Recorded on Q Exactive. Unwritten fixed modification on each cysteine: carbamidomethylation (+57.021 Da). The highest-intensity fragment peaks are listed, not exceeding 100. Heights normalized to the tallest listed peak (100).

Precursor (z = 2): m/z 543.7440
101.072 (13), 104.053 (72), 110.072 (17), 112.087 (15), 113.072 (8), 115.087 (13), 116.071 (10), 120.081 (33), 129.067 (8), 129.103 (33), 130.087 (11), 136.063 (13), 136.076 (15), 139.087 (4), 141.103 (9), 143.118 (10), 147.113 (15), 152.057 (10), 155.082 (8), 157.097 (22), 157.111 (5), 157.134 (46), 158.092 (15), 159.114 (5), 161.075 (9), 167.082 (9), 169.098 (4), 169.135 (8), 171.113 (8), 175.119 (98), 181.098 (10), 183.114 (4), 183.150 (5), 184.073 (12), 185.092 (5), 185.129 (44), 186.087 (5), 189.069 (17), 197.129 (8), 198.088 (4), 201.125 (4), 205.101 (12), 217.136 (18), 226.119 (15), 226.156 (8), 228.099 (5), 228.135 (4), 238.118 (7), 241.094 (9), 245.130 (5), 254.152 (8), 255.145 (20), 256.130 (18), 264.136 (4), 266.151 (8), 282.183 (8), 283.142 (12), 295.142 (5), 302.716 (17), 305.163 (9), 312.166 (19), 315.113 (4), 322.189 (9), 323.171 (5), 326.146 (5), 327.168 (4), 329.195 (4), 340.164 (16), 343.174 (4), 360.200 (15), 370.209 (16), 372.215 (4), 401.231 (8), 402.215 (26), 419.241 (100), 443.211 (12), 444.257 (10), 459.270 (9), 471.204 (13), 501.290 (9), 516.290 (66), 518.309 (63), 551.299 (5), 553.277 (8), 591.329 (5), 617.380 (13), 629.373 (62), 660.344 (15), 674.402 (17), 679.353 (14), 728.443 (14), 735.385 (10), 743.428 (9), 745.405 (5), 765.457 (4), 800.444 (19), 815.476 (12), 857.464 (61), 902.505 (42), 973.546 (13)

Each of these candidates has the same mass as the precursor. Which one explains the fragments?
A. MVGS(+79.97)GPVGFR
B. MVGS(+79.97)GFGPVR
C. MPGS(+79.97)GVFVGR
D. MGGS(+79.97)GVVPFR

D - MGGS(+79.97)GVVPFR.

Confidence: 0.99
Assigned peaks:
* 175.119 = y1
* 322.189 = y2
* 419.241 = y3
* 518.309 = y4
* 617.380 = y5
* 674.402 = y6
* 189.069 = b2
* 157.111 = y1-H2O
* 158.092 = y1-NH3
* 305.163 = y2-NH3
* 401.231 = y3-H2O
* 402.215 = y3-NH3
* 743.428 = y7-H3PO4
* 372.215 = y7-H3PO4++
* 800.444 = y8-H3PO4
* 857.464 = y9-H3PO4
* 315.113 = b4-H3PO4
* 471.204 = b6-H3PO4
* 161.075 = a2
* 104.053 = M immonium
* 112.087 = R-NH3 immonium
* 120.081 = F immonium